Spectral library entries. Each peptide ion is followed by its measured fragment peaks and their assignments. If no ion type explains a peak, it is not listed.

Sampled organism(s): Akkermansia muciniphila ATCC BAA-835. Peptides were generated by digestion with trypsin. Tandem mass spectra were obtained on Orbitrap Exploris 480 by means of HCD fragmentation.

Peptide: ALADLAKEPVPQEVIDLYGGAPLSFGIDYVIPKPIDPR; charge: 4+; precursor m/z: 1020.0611
> 136.075 0.04 imm(Y)
> 157.133 0.04 a2
> 175.120 0.04 y1
> 185.128 0.04 b2
> 226.119 0.08 int. PQ
> 272.172 1.00 y2
> 355.161 0.17 int. PQE
> 371.192 0.07 b4
> 555.315 0.06 b6
> 597.337 0.08 y5
> 681.869 0.10 b13++
> 682.346 0.26 int. PQEVID
> 731.400 0.07 b14++
> 795.428 0.04 b8-NH3
> 812.453 0.12 b8
> 822.484 0.20 y7
> 845.461 0.05 b16++
> 935.568 0.05 y8
> 964.037 0.12 y17++
> 999.567 0.03 y18++
> 1008.571 0.44 b10
> 1028.078 0.03 y19++
> 1028.577 0.06 y19++ 13C
> 1056.587 0.17 y20++
> 1138.111 0.09 y21++
> 1194.660 0.04 y22++
> 1197.706 0.04 y10
> 1252.186 0.03 y23++
> 1482.842 0.03 y13
Certainty: 90%

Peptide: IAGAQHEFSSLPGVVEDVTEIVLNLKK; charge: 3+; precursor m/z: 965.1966
> 120.081 0.08 imm(F)
> 129.102 0.18 y1-H2O
> 147.113 0.07 y1
> 155.081 0.26 int. PG
> 229.118 0.05 int. VE
> 254.150 0.31 int. PGV
> 275.208 0.10 y2
> 344.144 0.13 int. VED
> 353.219 0.17 int. PGVV
> 388.291 0.06 y3
> 482.262 0.14 int. PGVVE
> 502.335 0.20 y4
> 505.738 0.09 b10-H2O++
> 514.745 0.06 b10++
> 562.279 0.08 b11-H2O++
> 571.286 0.08 b11++
> 578.305 0.08 b6
> 597.288 0.39 int. PGVVED
> 615.420 0.22 y5
> 639.320 0.06 b13-H2O++
> 648.323 0.22 b13++
> 688.852 0.11 b14-H2O++
> 697.857 0.16 b14++
> 700.904 0.07 y12++
> 707.347 0.16 b7
> 714.488 0.25 y6
> 747.393 0.07 b15++
> 750.438 0.10 y13++
> 827.573 0.24 y7
> 854.416 0.14 b8
> 868.008 0.05 y16-H2O++
> 868.502 0.07 y16-NH3++
> 869.430 0.05 b17++
> 877.011 0.51 y16++
> 941.448 0.13 b9
> 956.620 0.24 y8
> 959.516 0.06 prec-NH3+++
> 1010.469 0.27 b10-H2O
> 1028.481 0.27 b10
> 1057.662 0.70 y9
> 1113.570 0.11 a11
> 1123.554 0.71 b11-H2O
> 1141.564 1.00 b11
> 1156.733 0.19 y10
> 1271.759 0.35 y11
> 1295.640 0.18 b13
> 1382.796 0.05 y12-H2O
> 1383.788 0.05 y12-H2O 13C
> 1394.707 0.20 b14
> 1400.802 0.45 y12
> 1493.780 0.06 b15
> 1499.869 0.26 y13
> 1753.017 0.08 y16
Certainty: 99%

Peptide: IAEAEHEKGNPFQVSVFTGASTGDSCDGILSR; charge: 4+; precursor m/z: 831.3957
> 120.081 0.47 imm(F)
> 157.134 0.09 a2
> 159.077 0.13 int. TG
> 173.128 0.44 int. LS-CO
> 175.119 0.14 y1
> 185.129 0.12 b2
> 201.123 0.13 int. LS
> 262.151 0.24 y2
> 373.187 0.13 y7-H2O++
> 375.236 0.36 y3
> 545.343 0.45 y5
> 660.368 0.30 y6
> 662.327 0.16 b12++
> 726.350 0.18 b13++
> 763.377 0.39 y7
> 775.885 0.26 b14++
> 810.396 0.30 b15-H2O++
> 819.399 0.33 b15++
> 850.410 0.51 y8
> 859.931 0.39 b16-H2O++
> 868.937 0.40 b16++
> 942.470 0.25 b17++
> 965.439 0.45 y9
> 1012.505 0.15 b19-H2O++
> 1021.511 0.21 b19++
> 1022.461 1.00 y10
> 1057.035 0.14 b20++
> 1079.513 0.17 b10
> 1091.542 0.12 b21-H2O++
> 1123.505 0.24 y11
> 1210.540 0.15 y12
Certainty: 99%

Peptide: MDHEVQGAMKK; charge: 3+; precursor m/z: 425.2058
> 101.071 0.30 imm(Q)
> 102.055 0.08 imm(E)
> 104.053 0.61 imm(M)
> 110.071 0.14 imm(H)
> 129.066 0.06 int. GA
> 129.102 1.00 y1-H2O
> 130.086 0.12 y1-NH3
> 147.113 0.23 y1
> 239.147 0.06 y4++
> 253.093 0.21 int. DH
> 257.198 0.05 y2-H2O
> 260.142 0.17 int. MK
> 267.109 0.09 int. HE
> 267.657 0.10 y5++
> 275.207 0.26 y2
> 306.628 0.05 b5++
> 323.173 0.18 y6-NH3++
> 366.123 0.06 b3-H2O
> 366.180 0.05 int. HEV
> 382.135 0.19 int. DHE
> 384.133 0.25 b3
> 406.253 0.18 y3
> 419.530 0.07 prec-NH3+++
> 477.288 0.11 y4
> 485.181 0.09 a4
> 495.164 0.09 b4-H2O
> 505.758 0.07 y9-NH3++
> 513.176 0.59 b4
> 514.273 0.17 y9++
> 534.307 0.77 y5
> 562.778 0.06 y10-H2O++
> 563.272 0.18 y10-NH3++
> 571.784 0.16 y10++
> 584.250 0.07 a5
> 594.233 0.05 b5-H2O
> 612.244 0.37 b5
> 645.339 0.35 y6-NH3
> 662.363 0.09 y6
> 761.432 0.06 y7
> 797.330 0.05 b7
> 851.342 0.04 b8-NH3
> 868.362 0.05 b8
> 873.454 0.07 y8-NH3
> 890.469 0.09 y8
Certainty: 99%

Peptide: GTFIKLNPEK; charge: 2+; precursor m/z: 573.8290
> 120.081 1.00 imm(F)
> 129.102 0.94 y1-H2O
> 130.086 0.25 y1-NH3
> 147.113 0.63 y1
> 159.077 0.21 b2
> 258.149 0.19 y2-H2O
> 288.135 0.68 b3-H2O
> 306.145 0.20 b3
> 373.209 0.41 y3
> 419.231 0.14 b4
> 494.795 0.32 y8++
> 564.824 0.40 prec-H2O++
> 600.335 0.45 y5
> 660.407 0.20 b6
> 728.428 0.82 y6
> 774.451 0.41 b7
> 841.511 0.54 y7
> 988.583 0.34 y8
Certainty: 99%